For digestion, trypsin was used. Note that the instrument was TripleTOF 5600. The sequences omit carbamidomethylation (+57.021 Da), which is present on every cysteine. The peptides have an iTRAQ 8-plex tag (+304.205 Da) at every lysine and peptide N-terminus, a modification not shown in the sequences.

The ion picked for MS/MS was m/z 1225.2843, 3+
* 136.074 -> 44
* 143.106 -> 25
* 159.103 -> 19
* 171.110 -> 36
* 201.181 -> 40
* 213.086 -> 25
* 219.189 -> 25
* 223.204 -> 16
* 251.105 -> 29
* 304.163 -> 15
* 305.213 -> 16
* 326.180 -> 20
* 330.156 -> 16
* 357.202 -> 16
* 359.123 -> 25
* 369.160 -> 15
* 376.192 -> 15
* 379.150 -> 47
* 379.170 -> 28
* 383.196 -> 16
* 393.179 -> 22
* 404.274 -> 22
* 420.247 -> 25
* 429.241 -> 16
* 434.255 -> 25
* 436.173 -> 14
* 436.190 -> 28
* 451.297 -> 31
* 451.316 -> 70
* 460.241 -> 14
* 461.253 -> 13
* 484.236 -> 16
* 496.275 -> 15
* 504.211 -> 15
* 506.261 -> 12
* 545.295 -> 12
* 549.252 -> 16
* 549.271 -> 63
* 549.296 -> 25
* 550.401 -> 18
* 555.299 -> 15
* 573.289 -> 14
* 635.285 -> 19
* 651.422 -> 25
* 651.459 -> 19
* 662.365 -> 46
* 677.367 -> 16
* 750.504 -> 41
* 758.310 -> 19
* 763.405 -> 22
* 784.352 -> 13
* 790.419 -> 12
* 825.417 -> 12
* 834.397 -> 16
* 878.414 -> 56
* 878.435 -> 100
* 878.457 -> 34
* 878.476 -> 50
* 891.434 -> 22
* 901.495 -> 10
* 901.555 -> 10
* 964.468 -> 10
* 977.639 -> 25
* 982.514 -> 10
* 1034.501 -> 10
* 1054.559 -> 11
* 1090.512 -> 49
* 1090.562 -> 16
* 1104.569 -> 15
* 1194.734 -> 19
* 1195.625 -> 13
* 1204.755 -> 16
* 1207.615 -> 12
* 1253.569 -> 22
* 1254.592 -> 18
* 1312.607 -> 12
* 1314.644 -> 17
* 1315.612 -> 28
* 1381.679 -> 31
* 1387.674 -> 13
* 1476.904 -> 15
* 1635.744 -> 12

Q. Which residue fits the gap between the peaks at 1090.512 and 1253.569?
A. They sit 163.057 apart, and that matches tyrosine (Y) (residue mass 163.063).

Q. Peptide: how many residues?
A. It contains 26 residues.

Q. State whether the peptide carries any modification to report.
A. Negative.

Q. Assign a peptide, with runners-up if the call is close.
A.
  EDITDPDYQNASYVFYDENLNLVTVK	high, 99%

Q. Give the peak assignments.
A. 451.316 -> y1, 550.401 -> y2, 651.422 -> y3, 750.504 -> y4, 977.639 -> y6, 1204.755 -> y8, 1054.559 -> y15^2, 434.255 -> b1, 549.271 -> b2, 662.365 -> b3, 763.405 -> b4, 878.435 -> b5, 1090.512 -> b7, 1253.569 -> b8, 1381.679 -> b9, 1635.744 -> b12-H2O, 359.123 -> int DEN, 504.211 -> int PDYQ, 136.074 -> Imm-Y, 305.213 -> tag ion, 1254.592 -> b8 isotope

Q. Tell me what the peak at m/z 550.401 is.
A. The peak at m/z 550.401 belongs to y2, i.e. the last 2 residues (VK), charge 1+.

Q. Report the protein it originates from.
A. Tyrosinase copper-binding domain-containing protein (Ahy_A03g010959, A0A445DP80), residues 370 to 395 (shared; other genes: 1).

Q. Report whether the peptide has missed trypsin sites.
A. No.